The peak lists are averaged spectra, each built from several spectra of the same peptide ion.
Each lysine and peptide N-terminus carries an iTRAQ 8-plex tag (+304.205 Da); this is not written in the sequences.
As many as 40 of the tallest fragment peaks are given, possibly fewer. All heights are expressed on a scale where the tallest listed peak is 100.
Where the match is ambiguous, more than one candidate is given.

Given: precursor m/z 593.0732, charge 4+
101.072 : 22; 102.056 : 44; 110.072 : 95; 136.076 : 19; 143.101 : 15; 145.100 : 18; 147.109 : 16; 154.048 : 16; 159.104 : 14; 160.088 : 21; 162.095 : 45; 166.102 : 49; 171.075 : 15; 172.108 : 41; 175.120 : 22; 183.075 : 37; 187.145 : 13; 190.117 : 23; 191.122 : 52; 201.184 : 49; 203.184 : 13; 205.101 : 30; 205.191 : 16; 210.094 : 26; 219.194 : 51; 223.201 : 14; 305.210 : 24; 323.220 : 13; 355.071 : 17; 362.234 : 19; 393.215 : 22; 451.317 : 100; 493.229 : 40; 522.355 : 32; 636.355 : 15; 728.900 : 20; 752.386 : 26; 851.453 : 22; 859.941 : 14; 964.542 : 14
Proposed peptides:
1) GFGGEVLLHGANFDEAK [99%]
Matched intensity: 37% | Cleavages seen: 9 of 16 | Source protein: L-threonine dehydratase biosynthetic IlvA (ilvA, P04968)
Fragment ions: {"imm(E)": 102.056, "imm(H)": 110.072, "intact tag": 305.210, "b1": 362.234, "y1": 451.317, "y2": 522.355, "b10++": 636.355, "b12++": 728.900, "b5": 752.386, "b6": 851.453, "b14++": 859.941, "b7": 964.542}

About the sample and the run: Taxon: Escherichia coli. Fragmentation used: HCD.